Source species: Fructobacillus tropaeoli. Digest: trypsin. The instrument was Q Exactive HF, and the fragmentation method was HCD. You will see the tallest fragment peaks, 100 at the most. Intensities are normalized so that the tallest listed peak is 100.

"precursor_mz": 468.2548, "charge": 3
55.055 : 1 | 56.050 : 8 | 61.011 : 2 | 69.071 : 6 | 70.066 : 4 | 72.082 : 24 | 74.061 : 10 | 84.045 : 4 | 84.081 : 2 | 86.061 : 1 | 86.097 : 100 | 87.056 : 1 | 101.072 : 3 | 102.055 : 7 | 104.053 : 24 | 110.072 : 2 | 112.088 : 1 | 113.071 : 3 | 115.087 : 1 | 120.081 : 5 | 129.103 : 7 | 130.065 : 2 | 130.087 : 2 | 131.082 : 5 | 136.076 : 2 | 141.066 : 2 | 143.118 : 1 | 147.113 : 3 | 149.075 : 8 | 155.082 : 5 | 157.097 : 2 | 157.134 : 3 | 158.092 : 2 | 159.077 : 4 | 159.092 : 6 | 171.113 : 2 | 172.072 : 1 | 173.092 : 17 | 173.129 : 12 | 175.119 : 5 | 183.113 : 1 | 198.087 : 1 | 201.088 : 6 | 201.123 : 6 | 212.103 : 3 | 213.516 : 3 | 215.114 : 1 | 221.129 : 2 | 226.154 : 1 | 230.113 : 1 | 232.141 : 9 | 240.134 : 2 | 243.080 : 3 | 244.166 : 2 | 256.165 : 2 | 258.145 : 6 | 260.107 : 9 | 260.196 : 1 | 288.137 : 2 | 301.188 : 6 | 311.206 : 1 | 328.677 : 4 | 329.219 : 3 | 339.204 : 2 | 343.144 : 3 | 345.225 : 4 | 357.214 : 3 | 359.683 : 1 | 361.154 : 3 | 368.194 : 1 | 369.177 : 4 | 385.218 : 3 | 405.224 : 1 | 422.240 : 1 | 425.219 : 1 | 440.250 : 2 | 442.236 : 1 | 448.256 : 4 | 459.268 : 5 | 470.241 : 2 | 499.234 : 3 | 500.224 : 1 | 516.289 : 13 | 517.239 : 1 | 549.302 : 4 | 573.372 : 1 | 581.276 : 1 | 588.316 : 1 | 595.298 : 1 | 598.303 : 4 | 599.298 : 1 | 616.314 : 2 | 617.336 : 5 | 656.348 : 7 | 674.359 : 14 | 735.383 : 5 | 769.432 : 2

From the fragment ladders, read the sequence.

The neutral mass of the precursor (m/z 468.2548, 3+) is 1401.743 Da.

From the C-terminus, the y series, with water plus one proton (19.018) as its origin:
y1 175.119: +156.101 = R
y2 232.141: +57.022 = G
y3 345.225: +113.084 = L/I
y4 459.268: +114.043 = N
y5 516.289: +57.021 = G
y6 617.336: +101.047 = T
y7 674.359: +57.023 = G
From the last y ion to the intact peptide (MH+): 728.39 = residues not identified by this step

b series, N-terminal end first, starting from the mass of a proton (1.007):
b2 260.107: +259.100 = possibly C + R, or M + Q (order not shown)
b3 361.154: +101.047 = T
b 517.239: +156.085 = possibly R, or G + V (order not shown)
b 616.314: +99.075 = V

Across the two ladders, b 616.314 to the complement of y 674.359: 113.08 = L/I

Putting the steps together: <gap 259.100>T<gap 156.085>VLGTGNLGR. This is not a full sequence. Mass does not tell L from I, so L stands for either.

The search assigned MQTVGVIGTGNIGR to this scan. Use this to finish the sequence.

Gap 259.100 -> MQ (259.099)
Gap 156.085 -> VG (156.090)
Its calculated mass is 1401.740 Da, and the precursor gives 1401.743.

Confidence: 99%
Peak identities:
- 72.082: V immonium
- 74.061: T immonium
- 84.045: Q-NH3 immonium
- 86.097: L/I immonium
- 87.056: N immonium
- 101.072: Q immonium
- 104.053: M immonium
- 112.088: R-NH3 immonium
- 129.103: VG-CO internal
- 131.082: GT-CO internal
- 141.066: GT-H2O internal
- 143.118: IG-CO internal
- 157.097: VG internal
- 158.092: y1-NH3
- 159.077: GT internal
- 171.113: IG internal
- 172.072: GN internal
- 173.129: TV-CO internal
- 175.119: y1
- 183.113: TV-H2O internal
- 201.123: TV internal
- 212.103: QT-H2O internal
- 215.114: y2-NH3
- 230.113: QT internal
- 232.141: y2
- 240.134: TVG-H2O internal
- 243.080: b2-NH3
- 256.165: VGV internal
- 258.145: TVG internal
- 260.107: b2
- 328.677: y7-H2O 2+
- 343.144: b3-H2O
- 345.225: y3
- 357.214: TVGV internal
- 361.154: b3
- 385.218: y8-H2O 2+
- 459.268: y4
- 499.234: b5-H2O
- 516.289: y5
- 517.239: b5
- 588.316: a6
- 598.303: b6-H2O
- 616.314: b6
- 617.336: y6
- 656.348: y7-H2O
- 674.359: y7
- 769.432: y8-H2O